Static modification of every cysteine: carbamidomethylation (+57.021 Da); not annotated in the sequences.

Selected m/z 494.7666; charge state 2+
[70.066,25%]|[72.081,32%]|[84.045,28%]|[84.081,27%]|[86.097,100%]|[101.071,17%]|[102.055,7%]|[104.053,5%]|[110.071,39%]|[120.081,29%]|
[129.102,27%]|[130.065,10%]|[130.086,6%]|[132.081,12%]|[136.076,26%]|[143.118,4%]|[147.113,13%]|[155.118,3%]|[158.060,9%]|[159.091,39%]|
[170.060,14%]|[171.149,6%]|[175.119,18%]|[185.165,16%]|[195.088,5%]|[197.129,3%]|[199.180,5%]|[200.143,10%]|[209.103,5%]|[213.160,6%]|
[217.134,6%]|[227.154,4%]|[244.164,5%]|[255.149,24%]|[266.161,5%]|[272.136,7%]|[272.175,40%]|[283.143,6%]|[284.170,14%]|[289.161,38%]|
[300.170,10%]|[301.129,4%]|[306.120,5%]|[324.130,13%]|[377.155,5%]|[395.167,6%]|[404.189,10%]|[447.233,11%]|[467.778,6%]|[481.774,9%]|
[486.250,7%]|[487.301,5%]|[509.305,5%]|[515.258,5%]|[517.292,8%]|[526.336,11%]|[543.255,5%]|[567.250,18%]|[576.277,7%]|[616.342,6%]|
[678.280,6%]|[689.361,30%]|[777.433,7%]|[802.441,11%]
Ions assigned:
- imm L/I, 86.097
- a2, 272.175
- imm H, 110.071
- imm W, 159.091
- y5, 689.361
- imm E-H2O, 84.045
- imm K-NH3, 84.081
- y1-H2O, 129.102
- imm Y, 136.076
- y2, 284.170
- y1, 147.113
- y6, 802.441
- y3, 447.233
- b2, 300.170
- precursor-NH3(2+), 486.250
- imm E, 102.055
- y4, 576.277
- y1-NH3, 130.086
- int(IEYH), 543.255
- y2-H2O, 266.161
Match: WLIEYHK, very strong
Precursor error: +0.9 ppm
Share of listed intensity explained: 50%
Bonds covered: 6 of 6
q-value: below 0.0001

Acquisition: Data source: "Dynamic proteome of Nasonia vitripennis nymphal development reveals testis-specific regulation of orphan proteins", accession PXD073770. The specimen is from Nasonia vitripennis. Enzyme: trypsin. Tandem mass spectra were obtained on Q Exactive HF.